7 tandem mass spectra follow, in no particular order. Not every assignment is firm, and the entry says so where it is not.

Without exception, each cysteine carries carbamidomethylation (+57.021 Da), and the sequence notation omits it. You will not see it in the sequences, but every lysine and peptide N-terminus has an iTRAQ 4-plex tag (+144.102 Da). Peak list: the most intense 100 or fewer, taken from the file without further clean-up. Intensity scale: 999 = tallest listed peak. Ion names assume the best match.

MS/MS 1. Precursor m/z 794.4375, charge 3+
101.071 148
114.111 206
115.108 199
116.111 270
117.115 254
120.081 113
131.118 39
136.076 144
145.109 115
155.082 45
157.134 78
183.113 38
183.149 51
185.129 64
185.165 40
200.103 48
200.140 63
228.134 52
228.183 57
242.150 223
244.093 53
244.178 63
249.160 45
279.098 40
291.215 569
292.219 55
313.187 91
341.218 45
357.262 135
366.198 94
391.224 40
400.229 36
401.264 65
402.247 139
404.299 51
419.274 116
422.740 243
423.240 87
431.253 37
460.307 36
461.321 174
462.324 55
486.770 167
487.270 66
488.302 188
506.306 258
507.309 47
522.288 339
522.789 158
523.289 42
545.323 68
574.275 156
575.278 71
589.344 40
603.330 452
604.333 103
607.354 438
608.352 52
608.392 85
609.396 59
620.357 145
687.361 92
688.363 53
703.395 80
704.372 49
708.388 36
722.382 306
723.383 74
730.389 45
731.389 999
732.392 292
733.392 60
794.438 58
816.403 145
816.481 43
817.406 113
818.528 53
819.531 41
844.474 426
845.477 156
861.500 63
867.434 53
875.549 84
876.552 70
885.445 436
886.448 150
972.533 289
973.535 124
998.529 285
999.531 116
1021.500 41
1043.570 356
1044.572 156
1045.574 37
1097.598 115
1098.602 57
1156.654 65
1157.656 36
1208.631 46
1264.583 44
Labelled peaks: 101.071 immonium Q | 114.111 reporter | 115.108 reporter | 116.111 reporter | 117.115 reporter | 136.076 immonium Y | 145.109 intact tag | 157.134 internal AL-28 | 185.129 internal AL | 200.103 internal QA | 200.140 internal QV-28 | 228.134 internal QV | 242.150 internal QL | 244.093 internal DQ | 244.178 b1 | 279.098 internal YD | 291.215 y1 | 292.219 y1 iso1 | 313.187 internal LQA | 341.218 internal LQV | 357.262 b2 | 401.264 y2-18 | 402.247 y2-17 | 419.274 y2 | 460.307 a3 | 488.302 b3 | 506.306 y3 | 507.309 y3 iso1 | 589.344 y4-18 | 603.330 b4 | 604.333 b4 iso1 | 607.354 y4 | 608.352 y4 iso1 | 703.395 a5 | 704.372 y5-18 | 722.382 y5 | 723.383 y5 iso1 | 731.389 b5 | 732.392 b5 iso1 | 733.392 b5 iso2 | 794.438 parent(3+) | 816.481 a6 | 844.474 b6 | 845.477 b6 iso1 | 867.434 y6-18 | 885.445 y6 | 886.448 y6 iso1 | 972.533 b7 | 973.535 b7 iso1 | 998.529 y7 | 999.531 y7 iso1 | 1043.570 b8 | 1044.572 b8 iso1 | 1045.574 b8 iso2 | 1097.598 y8 | 1098.602 y8 iso1 | 1156.654 b9 | 1157.656 b9 iso1 | 1208.631 y9-17
Peptide candidates:
1. VLMDQLQALQVLYDTSQK - 0.99
Formula: C100[13C]6H177N25[15N]2O32S; Calculated monoisotopic mass: 2380.2916 Da; Share of listed intensity explained: 74%; Protein: Coiled-coil domain-containing protein 136 (Ccdc136, Q3TVA9); Location: 676-693; Species: Mus musculus

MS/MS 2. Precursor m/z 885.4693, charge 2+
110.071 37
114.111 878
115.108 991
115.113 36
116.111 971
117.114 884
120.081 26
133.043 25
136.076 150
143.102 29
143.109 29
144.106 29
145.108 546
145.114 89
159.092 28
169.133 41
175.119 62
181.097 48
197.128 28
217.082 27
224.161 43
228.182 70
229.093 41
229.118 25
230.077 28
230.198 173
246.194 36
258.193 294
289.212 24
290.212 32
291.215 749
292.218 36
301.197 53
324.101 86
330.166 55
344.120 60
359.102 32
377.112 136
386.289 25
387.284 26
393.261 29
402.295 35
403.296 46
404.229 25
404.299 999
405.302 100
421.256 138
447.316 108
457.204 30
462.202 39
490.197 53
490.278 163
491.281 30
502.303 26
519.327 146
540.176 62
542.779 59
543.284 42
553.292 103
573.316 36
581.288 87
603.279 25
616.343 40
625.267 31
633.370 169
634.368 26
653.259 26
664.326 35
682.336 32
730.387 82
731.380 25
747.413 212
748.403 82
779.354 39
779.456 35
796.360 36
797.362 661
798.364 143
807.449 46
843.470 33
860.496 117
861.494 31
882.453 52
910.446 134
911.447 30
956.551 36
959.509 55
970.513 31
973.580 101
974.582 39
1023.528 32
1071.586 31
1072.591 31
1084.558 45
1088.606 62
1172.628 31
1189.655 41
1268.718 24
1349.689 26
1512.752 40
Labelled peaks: 114.111 reporter | 115.108 reporter | 115.113 reporter | 116.111 reporter | 117.114 reporter | 133.043 immonium C(cam) | 136.076 immonium Y | 145.108 intact tag | 217.082 internal TD | 229.093 internal NN | 229.118 internal DL | 230.077 internal ND | 230.198 a1 | 258.193 b1 | 291.215 y1 | 292.218 y1 iso1 | 324.101 internal YC | 330.166 internal TDL | 344.120 internal NND | 359.102 internal CTD-18 | 377.112 internal CTD | 386.289 y2-18 | 393.261 a2 | 404.299 y2 | 405.302 y2 iso1 | 421.256 b2 | 457.204 internal LNND | 490.197 internal CTDL | 502.303 y3-17 | 519.327 y3 | 540.176 internal YCTD | 553.292 a3 | 581.288 b3 | 616.343 y4-17 | 633.370 y4 | 634.368 y4 iso1 | 664.326 b4-18 | 682.336 b4 | 730.387 y5-17 | 747.413 y5 | 779.354 b5-18 | 797.362 b5 | 798.364 b5 iso1 | 843.470 y6-17 | 860.496 y6 | 861.494 y6 iso1 | 882.453 a6 | 910.446 b6 | 911.447 b6 iso1 | 956.551 y7-17 | 973.580 y7 | 974.582 y7 iso1 | 1023.528 b7 | 1071.586 y8-17 | 1072.591 y8-17 iso1 | 1088.606 y8 | 1172.628 y9-17 | 1189.655 y9 | 1349.689 y10 | 1512.752 y11
Peptide candidates:
1. IYCTDLLNNDLK - 0.99
Formula: C72[13C]6H128N18[15N]2O24S; Calculated monoisotopic mass: 1768.9273 Da; Share of listed intensity explained: 85%; Protein: Sperm acrosome membrane-associated protein 3 (Spaca3, Q9D9X8); Location: 170-181; Species: Mus musculus

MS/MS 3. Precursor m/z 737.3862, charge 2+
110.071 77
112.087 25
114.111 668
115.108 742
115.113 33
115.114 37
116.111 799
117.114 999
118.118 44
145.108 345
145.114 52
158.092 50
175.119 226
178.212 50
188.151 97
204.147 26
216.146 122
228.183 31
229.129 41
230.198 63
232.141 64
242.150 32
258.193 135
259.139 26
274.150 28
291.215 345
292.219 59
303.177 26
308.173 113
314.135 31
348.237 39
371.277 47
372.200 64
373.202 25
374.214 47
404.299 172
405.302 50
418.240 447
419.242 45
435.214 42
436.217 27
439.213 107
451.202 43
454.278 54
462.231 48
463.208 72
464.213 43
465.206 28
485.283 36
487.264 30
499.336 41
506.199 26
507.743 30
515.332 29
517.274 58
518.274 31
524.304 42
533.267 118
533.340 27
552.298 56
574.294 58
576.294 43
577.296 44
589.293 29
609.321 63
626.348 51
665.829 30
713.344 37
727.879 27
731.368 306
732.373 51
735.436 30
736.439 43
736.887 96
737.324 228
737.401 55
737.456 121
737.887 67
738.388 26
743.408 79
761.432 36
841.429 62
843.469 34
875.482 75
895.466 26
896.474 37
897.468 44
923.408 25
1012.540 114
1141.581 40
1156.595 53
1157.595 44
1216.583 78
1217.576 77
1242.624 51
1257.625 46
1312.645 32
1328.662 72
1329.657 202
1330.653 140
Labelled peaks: 110.071 immonium H | 112.087 immonium R-17 | 114.111 reporter | 115.108 reporter | 115.113 reporter | 115.114 reporter | 116.111 reporter | 117.114 reporter | 118.118 reporter iso1 | 145.108 intact tag | 158.092 y1-17 | 175.119 y1 | 204.147 a1 | 232.141 b1 | 259.139 y2-17 | 451.202 b7(2+) | 462.231 b3 | 507.743 b8(2+) | 713.344 b5 | 761.432 y7 | 875.482 y8 | 1012.540 y9 | 1141.581 y10 | 1242.624 y11
Peptide candidates:
1. STEHNMGLALTR - 0.99
Formula: C58[13C]3H104N19[15N]O20S; Calculated monoisotopic mass: 1472.7527 Da; Share of listed intensity explained: 46%; Protein: Alpha-1,6-mannosyl-glycoprotein 2-beta-N-acetylglucosaminyltransferase (Mgat2, Q921V5); Location: 309-320; Species: Mus musculus

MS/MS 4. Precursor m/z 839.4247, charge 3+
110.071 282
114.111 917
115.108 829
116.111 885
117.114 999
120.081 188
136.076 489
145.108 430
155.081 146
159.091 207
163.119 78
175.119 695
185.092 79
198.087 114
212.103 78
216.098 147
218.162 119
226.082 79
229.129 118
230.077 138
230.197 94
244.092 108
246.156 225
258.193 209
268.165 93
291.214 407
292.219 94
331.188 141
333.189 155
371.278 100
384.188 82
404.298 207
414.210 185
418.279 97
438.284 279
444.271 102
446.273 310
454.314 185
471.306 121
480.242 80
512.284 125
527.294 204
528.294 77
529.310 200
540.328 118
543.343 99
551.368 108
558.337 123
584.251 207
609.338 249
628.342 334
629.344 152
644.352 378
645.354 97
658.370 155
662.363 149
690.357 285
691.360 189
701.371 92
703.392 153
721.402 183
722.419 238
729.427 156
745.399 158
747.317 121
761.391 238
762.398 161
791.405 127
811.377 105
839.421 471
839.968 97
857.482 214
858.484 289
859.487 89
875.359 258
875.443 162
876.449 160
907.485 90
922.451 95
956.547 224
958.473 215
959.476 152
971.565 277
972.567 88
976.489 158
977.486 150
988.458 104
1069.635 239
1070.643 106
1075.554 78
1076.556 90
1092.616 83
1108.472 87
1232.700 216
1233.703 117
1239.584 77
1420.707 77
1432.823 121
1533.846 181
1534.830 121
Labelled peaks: 114.111 reporter | 115.108 reporter | 116.111 reporter | 117.114 reporter | 120.081 immonium F | 136.076 immonium Y | 145.108 intact tag | 175.119 y1 | 584.251 b3 | 644.352 y6 | 645.354 y6 iso1 | 745.399 y7 | 747.317 b4 | 811.377 b5-64 | 839.421 parent(3+) | 858.484 y8 | 859.487 y8 iso1 | 971.565 y9 | 972.567 y9 iso1 | 988.458 b6
Peptide candidates:
1. YM(+15.99)EYQLTNENVILTPGPAFR - 0.90
Formula: C111[13C]3H174N27[15N]O34S; Calculated monoisotopic mass: 2515.2539 Da; Share of listed intensity explained: 39%; Protein: Cytosolic 5'-nucleotidase 1B (Nt5c1b, Q91YE9); Location: 296-315; Species: Mus musculus

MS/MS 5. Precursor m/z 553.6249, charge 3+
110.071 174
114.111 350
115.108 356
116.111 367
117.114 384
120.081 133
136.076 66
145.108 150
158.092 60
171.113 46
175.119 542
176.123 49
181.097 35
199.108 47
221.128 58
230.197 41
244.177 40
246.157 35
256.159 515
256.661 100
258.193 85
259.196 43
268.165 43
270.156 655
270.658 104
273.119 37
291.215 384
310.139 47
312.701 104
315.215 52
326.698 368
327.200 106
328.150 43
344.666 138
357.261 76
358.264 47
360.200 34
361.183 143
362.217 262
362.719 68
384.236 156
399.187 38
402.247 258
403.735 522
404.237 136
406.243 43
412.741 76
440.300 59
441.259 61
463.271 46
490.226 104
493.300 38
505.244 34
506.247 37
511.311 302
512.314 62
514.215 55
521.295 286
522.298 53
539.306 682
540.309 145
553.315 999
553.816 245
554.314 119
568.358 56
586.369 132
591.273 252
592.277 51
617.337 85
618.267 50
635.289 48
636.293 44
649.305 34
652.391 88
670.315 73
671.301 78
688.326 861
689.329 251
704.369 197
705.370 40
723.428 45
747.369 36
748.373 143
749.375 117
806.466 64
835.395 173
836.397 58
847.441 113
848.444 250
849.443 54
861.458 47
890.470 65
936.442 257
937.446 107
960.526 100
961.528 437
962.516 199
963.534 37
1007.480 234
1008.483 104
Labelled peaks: 110.071 immonium H | 114.111 reporter | 115.108 reporter | 116.111 reporter | 117.114 reporter | 120.081 immonium F | 145.108 intact tag | 158.092 y1-17 | 171.113 internal PT-28 | 175.119 y1 | 176.123 y1 iso1 | 181.097 y3(2+) | 199.108 internal PT | 244.177 b1 | 270.156 b4(2+) | 270.658 b4(2+) iso1 | 273.119 y2-17 | 310.139 internal PTE-18 | 315.215 b2 | 326.698 b5(2+) | 327.200 b5(2+) iso1 | 328.150 internal PTE | 344.666 y6(2+) | 361.183 y3 | 362.217 b6(2+) | 362.719 b6(2+) iso1 | 384.236 b3-18 | 399.187 internal PTEA | 402.247 b3 | 403.735 b7-18(2+) | 404.237 b7-18(2+) iso1 | 412.741 b7(2+) | 490.226 y4 | 511.311 a4 | 512.314 a4 iso1 | 514.215 internal PTEAD | 521.295 b4-18 | 522.298 b4-18 iso1 | 539.306 b4 | 540.309 b4 iso1 | 591.273 y5 | 592.277 y5 iso1 | 652.391 b5 | 670.315 y6-18 | 671.301 y6-17 | 688.326 y6 | 689.329 y6 iso1 | 723.428 b6 | 806.466 b7-18 | 835.395 y7 | 836.397 y7 iso1 | 936.442 y8 | 937.446 y8 iso1 | 1007.480 y9 | 1008.483 y9 iso1
Peptide candidates:
1. VASHLATFPTEADR - 0.99
Formula: C70[13C]3H115N20[15N]O23; Calculated monoisotopic mass: 1657.8546 Da; Share of listed intensity explained: 65%; Protein: Cilia- and flagella-associated protein 77 (Cfap77, A0A087WRI3); Location: 244-257; Species: Mus musculus

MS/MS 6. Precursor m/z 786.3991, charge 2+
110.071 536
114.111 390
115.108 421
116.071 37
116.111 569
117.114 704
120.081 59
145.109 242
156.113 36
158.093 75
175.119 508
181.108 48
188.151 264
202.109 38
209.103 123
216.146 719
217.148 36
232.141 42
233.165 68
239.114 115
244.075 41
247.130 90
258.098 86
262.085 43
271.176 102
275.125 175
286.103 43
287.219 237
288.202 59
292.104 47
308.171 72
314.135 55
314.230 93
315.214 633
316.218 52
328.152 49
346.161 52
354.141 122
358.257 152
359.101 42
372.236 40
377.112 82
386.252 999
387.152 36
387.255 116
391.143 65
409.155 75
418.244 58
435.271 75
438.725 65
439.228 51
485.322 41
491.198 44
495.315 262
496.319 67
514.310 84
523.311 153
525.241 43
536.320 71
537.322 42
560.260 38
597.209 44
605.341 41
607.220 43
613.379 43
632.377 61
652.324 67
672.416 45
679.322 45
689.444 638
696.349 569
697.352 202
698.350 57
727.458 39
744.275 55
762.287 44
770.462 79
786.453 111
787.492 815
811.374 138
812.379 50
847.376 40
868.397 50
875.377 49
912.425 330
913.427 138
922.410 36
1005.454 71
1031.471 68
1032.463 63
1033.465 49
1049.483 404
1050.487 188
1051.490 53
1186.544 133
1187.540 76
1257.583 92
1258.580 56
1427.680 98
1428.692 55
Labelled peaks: 110.071 immonium H | 114.111 reporter | 115.108 reporter | 116.111 reporter | 117.114 reporter | 120.081 immonium F | 145.109 intact tag | 158.093 y1-17 | 175.119 y1 | 181.108 internal AH-28 | 188.151 a1 | 209.103 internal AH | 216.146 b1 | 217.148 b1 iso1 | 239.114 internal HT | 244.075 internal CT-18 | 247.130 internal HH-28 | 262.085 internal CT | 271.176 y2-17 | 275.125 internal HH | 287.219 a2 | 288.202 y2 | 308.171 internal VAH | 315.214 b2 | 316.218 b2 iso1 | 346.161 internal AHH | 354.141 internal HTD | 358.257 a3 | 359.101 internal TDC-18 | 377.112 internal TDC | 386.252 b3 | 387.255 b3 iso1 | 391.143 internal CTF-18 | 409.155 internal CTF | 418.244 y3-17 | 435.271 y3 | 438.725 b7(2+) | 439.228 b7(2+) iso1 | 491.198 internal HHTD | 495.315 a4 | 496.319 a4 iso1 | 523.311 b4 | 525.241 y8(2+) | 536.320 y4 | 537.322 y4 iso1 | 560.260 b9-18(2+) | 679.322 y5-17 | 696.349 y5 | 697.352 y5 iso1 | 698.350 y5 iso2 | 811.374 y6 | 812.379 y6 iso1 | 912.425 y7 | 913.427 y7 iso1 | 1031.471 y8-18 | 1049.483 y8 | 1050.487 y8 iso1 | 1051.490 y8 iso2 | 1186.544 y9 | 1187.540 y9 iso1 | 1257.583 y10 | 1258.580 y10 iso1
Peptide candidates:
1. AVAHHTDCTFIR - 0.99
Formula: C65[13C]3H106N21[15N]O19S; Calculated monoisotopic mass: 1570.7796 Da; Share of listed intensity explained: 77%; Protein: 26S proteasome regulatory subunit 8 (Psmc5, P62196); Location: 202-213; Species: Mus musculus

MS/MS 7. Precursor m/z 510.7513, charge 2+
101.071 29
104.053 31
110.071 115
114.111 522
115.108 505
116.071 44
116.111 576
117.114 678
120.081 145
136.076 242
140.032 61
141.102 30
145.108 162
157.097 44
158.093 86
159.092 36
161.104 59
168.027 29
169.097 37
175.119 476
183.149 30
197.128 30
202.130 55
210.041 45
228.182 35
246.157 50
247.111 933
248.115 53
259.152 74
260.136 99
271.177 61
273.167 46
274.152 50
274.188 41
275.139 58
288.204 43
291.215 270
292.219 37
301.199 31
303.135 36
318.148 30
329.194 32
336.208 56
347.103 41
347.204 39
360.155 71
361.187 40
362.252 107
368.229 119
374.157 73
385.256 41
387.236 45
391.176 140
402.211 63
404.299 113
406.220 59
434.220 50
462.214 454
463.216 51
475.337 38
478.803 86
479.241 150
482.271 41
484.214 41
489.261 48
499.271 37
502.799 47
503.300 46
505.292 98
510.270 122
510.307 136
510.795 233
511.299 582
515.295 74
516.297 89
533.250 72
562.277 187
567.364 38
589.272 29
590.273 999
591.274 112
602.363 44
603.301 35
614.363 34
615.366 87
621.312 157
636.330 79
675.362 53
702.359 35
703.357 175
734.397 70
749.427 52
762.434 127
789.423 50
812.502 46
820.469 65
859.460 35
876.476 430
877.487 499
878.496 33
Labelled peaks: nothing assigned
Peptide candidates: unidentified

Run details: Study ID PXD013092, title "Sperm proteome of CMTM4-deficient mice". The sample originates from Mus musculus. Sample conditions: material: sperm; itraq mix: Cmtm4 knockout and wild type. Proteins were subjected to digestion with trypsin. The peptides were measured on Q Exactive.